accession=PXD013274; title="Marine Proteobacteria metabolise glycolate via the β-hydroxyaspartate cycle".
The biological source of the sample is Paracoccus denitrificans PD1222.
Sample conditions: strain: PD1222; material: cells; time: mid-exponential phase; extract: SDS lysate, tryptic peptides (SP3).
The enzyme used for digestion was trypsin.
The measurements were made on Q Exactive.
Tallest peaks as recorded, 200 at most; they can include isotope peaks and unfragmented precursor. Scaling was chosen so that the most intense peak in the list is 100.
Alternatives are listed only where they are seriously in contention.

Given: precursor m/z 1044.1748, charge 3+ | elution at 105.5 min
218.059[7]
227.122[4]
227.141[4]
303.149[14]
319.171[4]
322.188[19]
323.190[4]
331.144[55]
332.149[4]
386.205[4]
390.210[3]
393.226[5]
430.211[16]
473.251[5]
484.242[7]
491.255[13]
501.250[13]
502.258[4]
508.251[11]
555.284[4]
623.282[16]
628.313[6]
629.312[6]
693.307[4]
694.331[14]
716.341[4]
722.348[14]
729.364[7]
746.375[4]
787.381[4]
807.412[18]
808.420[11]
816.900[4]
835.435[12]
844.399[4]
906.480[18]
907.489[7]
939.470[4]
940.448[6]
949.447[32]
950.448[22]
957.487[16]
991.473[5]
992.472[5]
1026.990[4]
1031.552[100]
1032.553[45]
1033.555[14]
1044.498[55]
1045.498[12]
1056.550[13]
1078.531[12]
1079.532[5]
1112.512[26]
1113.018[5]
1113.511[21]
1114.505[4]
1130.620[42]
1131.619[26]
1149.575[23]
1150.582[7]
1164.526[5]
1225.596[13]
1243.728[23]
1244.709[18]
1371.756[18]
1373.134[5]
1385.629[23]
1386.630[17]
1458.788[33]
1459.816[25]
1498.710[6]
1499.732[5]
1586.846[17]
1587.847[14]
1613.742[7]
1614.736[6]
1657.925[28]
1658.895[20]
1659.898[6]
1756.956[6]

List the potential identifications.
LAAHDWLVGDAPSLADIC(cam)LYGYTHTAGSR [almost certain]

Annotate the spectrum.
319.171  y3
390.210  y4
491.255  y5
628.313  y6
729.364  y7
949.447  y9
1112.512  y10
1225.596  y11
1385.629  y12
693.307  y12^2
1498.710  y13
1613.742  y14
991.473  y18^2
1026.990  y19^2
393.226  b4
508.251  b5
694.331  b6
807.412  b7
906.480  b8
1078.531  b10
1149.575  b11
816.900  b16^2
473.251  y5-H2O
484.242  int. PSLAD
808.420  b7 13C
907.489  b8 13C
950.448  y9 13C
1079.532  b10 13C
1113.511  y10 13C
1114.505  y10 13C2
1150.582  b11 13C
1386.630  y12 13C
1614.736  y14 13C